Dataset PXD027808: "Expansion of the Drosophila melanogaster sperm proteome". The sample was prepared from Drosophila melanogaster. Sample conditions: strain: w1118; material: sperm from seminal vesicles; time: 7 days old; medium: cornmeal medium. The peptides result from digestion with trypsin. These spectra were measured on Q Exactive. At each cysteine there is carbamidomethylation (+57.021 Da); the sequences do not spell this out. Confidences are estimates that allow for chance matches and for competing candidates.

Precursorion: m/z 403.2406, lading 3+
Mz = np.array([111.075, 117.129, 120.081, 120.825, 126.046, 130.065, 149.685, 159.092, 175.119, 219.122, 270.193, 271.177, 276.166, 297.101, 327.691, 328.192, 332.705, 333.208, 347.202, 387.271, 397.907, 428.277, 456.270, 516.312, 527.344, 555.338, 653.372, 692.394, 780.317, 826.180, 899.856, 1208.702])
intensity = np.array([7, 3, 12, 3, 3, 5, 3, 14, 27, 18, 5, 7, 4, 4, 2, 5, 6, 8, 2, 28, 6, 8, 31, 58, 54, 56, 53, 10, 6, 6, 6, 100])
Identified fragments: Imm-W at 159.092; y1 at 175.119; b2 at 270.193; y2-NH3 at 271.177; y3 at 387.271; a3 at 428.277; b3 at 456.270; y4 at 516.312; a4 at 527.344; b4 at 555.338; y5 at 653.372; b5 at 692.394
Ranking:
1. RLWVHEVLR: confident
Modifications: none
Precursor mass error: +1.2 ppm
Intensity explained: 62%
Bond coverage: 6 of 8
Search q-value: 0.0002
Protein match: Dynein axonemal heavy chain 7 (Dhc36C, A0A6H2EJG3)
Residues whose order the peaks leave open: R1-L2, V7-L8